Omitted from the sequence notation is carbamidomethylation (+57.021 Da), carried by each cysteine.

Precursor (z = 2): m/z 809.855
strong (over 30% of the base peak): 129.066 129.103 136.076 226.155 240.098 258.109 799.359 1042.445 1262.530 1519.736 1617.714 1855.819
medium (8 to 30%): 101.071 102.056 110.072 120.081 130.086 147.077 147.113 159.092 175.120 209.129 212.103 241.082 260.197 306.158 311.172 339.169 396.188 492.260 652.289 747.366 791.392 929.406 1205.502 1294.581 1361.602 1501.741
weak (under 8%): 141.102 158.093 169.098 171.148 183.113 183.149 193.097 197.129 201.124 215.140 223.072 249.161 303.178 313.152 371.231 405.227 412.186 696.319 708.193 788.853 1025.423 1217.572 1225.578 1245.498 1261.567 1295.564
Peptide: EQVGYNEFCSVMR [high, 99%]
Share of listed intensity explained: 53%
Organism: Trypanosoma brucei
Measured neutral mass: 1617.695 Da
Residues the ladder does not order: E1-Q2, N6-E7
Marked peaks: {"Imm-Q": 101.071, "a1": 102.056, "Imm-F": 120.081, "Imm-Y": 136.076, "y1-NH3": 158.093, "y1": 175.120, "b2-H2O": 240.098, "b2-NH3": 241.082, "b2": 258.109, "y2": 306.158, "b3-H2O": 339.169, "b4-H2O": 396.188, "y3": 405.227, "y4": 492.260, "y5": 652.289, "y6": 799.359, "y8-NH3": 1025.423, "y8": 1042.445, "y9": 1205.502, "y10-NH3": 1245.498, "y10": 1262.530, "y11": 1361.602}

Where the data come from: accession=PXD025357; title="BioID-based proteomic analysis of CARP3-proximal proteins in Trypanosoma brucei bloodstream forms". In terms of species, the sample is from Trypanosoma brucei. The sample: material: cells; time: bloodstream form. Proteins were cut into peptides with trypsin. The mass spectrometer used for acquisition was Q Exactive. Charge deconvolution was applied to those fragments whose charge was readable.